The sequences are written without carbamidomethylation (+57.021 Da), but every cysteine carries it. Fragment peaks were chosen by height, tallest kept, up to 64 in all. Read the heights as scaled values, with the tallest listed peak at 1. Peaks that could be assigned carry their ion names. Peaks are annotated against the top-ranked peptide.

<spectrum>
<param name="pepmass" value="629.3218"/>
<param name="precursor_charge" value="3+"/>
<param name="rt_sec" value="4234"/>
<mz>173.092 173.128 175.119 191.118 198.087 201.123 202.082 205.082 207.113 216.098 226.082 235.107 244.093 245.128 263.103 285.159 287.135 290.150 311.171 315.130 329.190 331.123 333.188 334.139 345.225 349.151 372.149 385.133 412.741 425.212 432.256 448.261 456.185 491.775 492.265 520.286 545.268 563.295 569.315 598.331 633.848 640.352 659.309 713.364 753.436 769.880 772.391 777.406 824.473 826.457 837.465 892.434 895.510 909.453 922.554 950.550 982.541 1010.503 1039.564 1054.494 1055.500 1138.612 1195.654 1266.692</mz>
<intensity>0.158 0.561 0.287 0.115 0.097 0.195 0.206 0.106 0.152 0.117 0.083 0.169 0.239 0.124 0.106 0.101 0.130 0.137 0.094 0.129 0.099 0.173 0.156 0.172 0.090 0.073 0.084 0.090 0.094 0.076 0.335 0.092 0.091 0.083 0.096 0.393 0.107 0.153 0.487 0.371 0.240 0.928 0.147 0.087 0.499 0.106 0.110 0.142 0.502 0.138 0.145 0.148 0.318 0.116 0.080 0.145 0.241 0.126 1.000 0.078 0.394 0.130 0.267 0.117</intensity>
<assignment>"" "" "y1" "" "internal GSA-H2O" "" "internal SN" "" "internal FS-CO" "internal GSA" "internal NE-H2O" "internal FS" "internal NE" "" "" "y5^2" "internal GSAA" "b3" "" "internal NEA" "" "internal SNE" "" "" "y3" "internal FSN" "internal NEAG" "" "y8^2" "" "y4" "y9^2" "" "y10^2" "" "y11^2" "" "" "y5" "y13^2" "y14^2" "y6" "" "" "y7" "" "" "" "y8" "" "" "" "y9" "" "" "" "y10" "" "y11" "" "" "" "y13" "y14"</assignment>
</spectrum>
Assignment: AAFSNEAGVGSAAIAHSAVR
How sure: confident
Modifications: none
Formula: C80H128N26O27
Error: -0.3 ppm
Intensity explained: 64%
Bond coverage: 13 of 19
From protein: Sodium:alanine symporter family protein (SPO2370, Q5LQW3)
Location: 326-345
Measured neutral mass: 1884.944 Da
Order not fixed by the main ion series: A1-F3, S4-E6, G8-V9, A18-V19

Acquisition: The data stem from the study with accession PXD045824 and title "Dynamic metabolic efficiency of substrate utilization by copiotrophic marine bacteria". Species in the dataset: Alteromonas macleodii and Ruegeria pomeroyi DSS-3. Sample conditions: strain: DSS-3; material: cells; medium: glucose + acetate. Enzyme: trypsin. The data come from Orbitrap Fusion.